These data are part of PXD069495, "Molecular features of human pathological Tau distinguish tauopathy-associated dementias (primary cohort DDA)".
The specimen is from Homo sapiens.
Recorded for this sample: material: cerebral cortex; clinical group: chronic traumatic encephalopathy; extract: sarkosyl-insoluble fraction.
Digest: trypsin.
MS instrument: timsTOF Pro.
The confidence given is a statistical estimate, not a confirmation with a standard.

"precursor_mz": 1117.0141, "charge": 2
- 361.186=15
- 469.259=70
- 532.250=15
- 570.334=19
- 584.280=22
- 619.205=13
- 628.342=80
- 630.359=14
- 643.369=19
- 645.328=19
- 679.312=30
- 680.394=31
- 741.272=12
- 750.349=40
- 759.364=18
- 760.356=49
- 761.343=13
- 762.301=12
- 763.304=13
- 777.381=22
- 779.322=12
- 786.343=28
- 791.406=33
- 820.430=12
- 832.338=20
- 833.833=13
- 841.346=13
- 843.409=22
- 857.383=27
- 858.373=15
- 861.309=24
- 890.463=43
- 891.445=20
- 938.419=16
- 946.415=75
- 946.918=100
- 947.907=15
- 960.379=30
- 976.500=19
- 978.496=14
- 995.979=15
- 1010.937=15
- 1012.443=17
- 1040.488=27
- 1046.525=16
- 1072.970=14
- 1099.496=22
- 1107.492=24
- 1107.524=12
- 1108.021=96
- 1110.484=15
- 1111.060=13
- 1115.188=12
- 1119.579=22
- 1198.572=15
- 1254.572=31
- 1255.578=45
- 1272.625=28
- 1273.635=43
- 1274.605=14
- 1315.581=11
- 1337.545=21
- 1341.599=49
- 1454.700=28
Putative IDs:
* IVEPIQSEGGDNHASDDFFR, 90%
Modified residues: none
Formula: C96H141N27O35
Precursor mass error: +2.4 ppm
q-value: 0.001
Protein match: 4-aminobutyrate aminotransferase, mitochondrial (ABAT, P80404)
Residues: 291-310
Species: Homo sapiens
Measured neutral mass: 2232.014 Da
Termini: one end was not made by the enzyme
Residues whose order the peaks leave open: I1-V2, P4-I5, S7-E8, G9-H13, S15-D16, F18-R20
Labelled peaks:
469.259  y3 +FFR
584.280  y4 +D
786.343  y6 +SD
857.383  y7 +A
1337.545  y12
841.346  y15^2+ +QSE
946.415  y17^2+ +PI
1010.937  y18^2+ +E
680.394  b6
832.338  y15-H2O^2+
1107.524  b11-H2O
947.907  b18-NH3^2+
1108.021  parent-H2O^2+
946.918  y17^2+ 13C